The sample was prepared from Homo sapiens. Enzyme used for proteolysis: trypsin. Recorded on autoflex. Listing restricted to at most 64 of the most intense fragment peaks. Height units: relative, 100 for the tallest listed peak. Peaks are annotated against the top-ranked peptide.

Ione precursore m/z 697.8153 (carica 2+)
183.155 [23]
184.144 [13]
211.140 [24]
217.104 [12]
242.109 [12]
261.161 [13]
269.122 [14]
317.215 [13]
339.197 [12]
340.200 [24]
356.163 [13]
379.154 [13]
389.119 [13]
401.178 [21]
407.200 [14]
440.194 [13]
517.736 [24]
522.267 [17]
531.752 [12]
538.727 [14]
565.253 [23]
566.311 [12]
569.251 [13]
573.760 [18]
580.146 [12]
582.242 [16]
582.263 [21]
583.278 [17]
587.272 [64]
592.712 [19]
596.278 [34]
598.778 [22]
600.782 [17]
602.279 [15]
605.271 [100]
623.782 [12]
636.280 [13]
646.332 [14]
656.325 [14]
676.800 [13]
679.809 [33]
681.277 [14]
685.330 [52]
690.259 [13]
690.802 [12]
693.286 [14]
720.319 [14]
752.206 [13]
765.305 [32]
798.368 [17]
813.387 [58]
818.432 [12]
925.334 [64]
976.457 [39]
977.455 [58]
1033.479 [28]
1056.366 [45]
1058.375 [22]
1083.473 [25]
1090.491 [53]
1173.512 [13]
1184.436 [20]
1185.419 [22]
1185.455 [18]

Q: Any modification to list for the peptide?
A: Nope.

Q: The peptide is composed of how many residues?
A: 13 residues long.

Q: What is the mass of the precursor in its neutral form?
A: Computed: 1393.616 Da. Method: (m/z − 1.00728) × 2.

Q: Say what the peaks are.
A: [(582.24, "y6"), (522.27, "b5"), (685.33, "b6"), (813.39, "b7"), (407.20, "b7^2"), (976.46, "b8"), (1033.48, "b9"), (1090.49, "b10"), (596.28, "b11^2"), (401.18, "y5-H2O"), (693.29, "y7-NH3"), (1173.51, "b11-H2O"), (587.27, "b11-H2O^2")]

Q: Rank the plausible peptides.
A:
#1 AIEHAYQYGGTAN	99%

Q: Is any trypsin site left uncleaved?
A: No site was missed.

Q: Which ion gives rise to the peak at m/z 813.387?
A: Identity of m/z 813.387: b7 - the first 7 residues (AIEHAYQ), charge 1+.

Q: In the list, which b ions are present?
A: b5, b6, b7, b8, b9, b10 and b11.